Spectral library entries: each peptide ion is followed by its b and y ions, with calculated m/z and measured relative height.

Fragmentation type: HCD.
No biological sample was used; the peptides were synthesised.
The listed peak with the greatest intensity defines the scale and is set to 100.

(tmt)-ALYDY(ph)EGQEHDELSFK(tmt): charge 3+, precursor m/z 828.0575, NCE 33
1) 301.207|25 (b1)
2) 376.276|50 (y1)
3) 414.291|26 (b2)
4) 523.344|41 (y2)
5) 552.798|65 (y7(2+))
6) 577.355|16 (b3)
7) 610.376|100 (y3)
8) 617.319|11 (y8(2+))
9) 681.349|3 (y9(2+))
10) 692.382|46 (b4)
11) 709.859|24 (y10(2+))
12) 723.460|51 (y4)
13) 758.321|37 (b10(2+))
14) 774.381|3 (y11(2+))
15) 815.835|80 (b11(2+))
16) 852.503|46 (y5)
17) 880.356|56 (b12(2+))
18) 895.895|13 (y12(2+))
19) 935.411|13 (b5)
20) 936.898|23 (b13(2+))
21) 953.409|4 (y13(2+))
22) 967.530|61 (y6)
23) 980.414|2 (b14(2+))
24) 1034.941|7 (y14(2+))
25) 1053.948|2 (b15(2+))
26) 1064.454|21 (b6)
27) 1091.483|5 (y15(2+))
28) 1104.589|15 (y7)
29) 1121.475|13 (b7)
30) 1233.631|4 (y8)
31) 1249.534|15 (b8)
32) 1378.577|25 (b9)
33) 1418.711|2 (y10)

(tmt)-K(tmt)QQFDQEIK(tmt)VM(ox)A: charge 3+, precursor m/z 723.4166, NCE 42
1) 237.090|5 (y2)
2) 294.218|16 (b1(2+))
3) 358.247|23 (b2(2+))
4) 422.276|33 (b3(2+))
5) 495.810|11 (b4(2+))
6) 553.324|100 (b5(2+))
7) 587.428|21 (b1)
8) 617.353|27 (b6(2+))
9) 681.875|48 (b7(2+))
10) 715.487|8 (b2)
11) 738.417|10 (b8(2+))
12) 806.501|4 (y5)
13) 966.580|3 (b10(2+))
14) 1105.641|15 (b5)
15) 1178.629|3 (y8)
16) 1233.699|4 (b6)
17) 1362.742|6 (b7)

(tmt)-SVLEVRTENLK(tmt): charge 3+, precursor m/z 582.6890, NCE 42
1) 317.202|34 (b1)
2) 376.276|66 (y1)
3) 416.271|50 (b2)
4) 457.287|12 (b6(2+))
5) 489.360|29 (y2)
6) 495.301|3 (y6(2+))
7) 529.355|55 (b3)
8) 544.835|100 (y7(2+))
9) 572.332|8 (b8(2+))
10) 603.403|36 (y3)
11) 609.356|3 (y8(2+))
12) 629.354|9 (b9(2+))
13) 658.397|94 (b4)
14) 665.898|11 (y9(2+))
15) 685.896|4 (b10(2+))
16) 715.432|16 (y10(2+))
17) 732.445|17 (y4)
18) 757.466|16 (b5)
19) 833.493|25 (y5)

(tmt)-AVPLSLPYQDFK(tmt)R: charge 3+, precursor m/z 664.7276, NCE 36
1) 175.119|14 (y1)
2) 301.207|62 (b1)
3) 340.226|51 (y3(2+))
4) 397.740|8 (y4(2+))
5) 400.276|91 (b2)
6) 591.827|38 (y7(2+))
7) 610.413|10 (b4)
8) 648.369|10 (y8(2+))
9) 679.445|23 (y3)
10) 691.885|9 (y9(2+))
11) 697.445|30 (b5)
12) 748.427|7 (y10(2+))
13) 796.954|100 (y11(2+))
14) 810.529|16 (b6)
15) 846.488|15 (y12(2+))
16) 909.532|16 (b12(2+))
17) 1182.647|26 (y7)

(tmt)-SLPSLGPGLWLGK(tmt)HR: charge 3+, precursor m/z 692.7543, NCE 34
1) 175.119|100 (y1)
2) 312.178|11 (y2)
3) 317.202|75 (b1)
4) 420.274|9 (y5(2+))
5) 430.286|80 (b2)
6) 513.314|27 (y6(2+))
7) 614.371|43 (b4)
8) 646.893|24 (y9(2+))
9) 675.404|45 (y10(2+))
10) 726.457|30 (y4)
11) 727.455|43 (b5)
12) 731.946|18 (y11(2+))
13) 775.462|22 (y12(2+))
14) 784.477|46 (b6)
15) 823.988|88 (y13(2+))
16) 839.541|35 (y5)
17) 880.530|17 (y14(2+))
18) 938.551|36 (b8)
19) 951.572|43 (b14(2+))
20) 1025.621|24 (y6)
21) 1051.635|19 (b9)
22) 1138.705|13 (y7)
23) 1195.726|15 (y8)
24) 1292.779|22 (y9)
25) 1349.800|30 (y10)
26) 1350.798|19 (b11)

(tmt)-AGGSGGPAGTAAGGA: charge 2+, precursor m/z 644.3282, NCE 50
1) 147.076|9 (y2)
2) 204.098|4 (y3)
3) 301.207|6 (b1)
4) 358.229|3 (b2)
5) 415.250|6 (b3)
6) 502.282|7 (b4)
7) 559.304|14 (b5)
8) 616.325|100 (b6)
9) 713.378|2 (b7)
10) 784.415|7 (b8)
11) 841.437|5 (b9)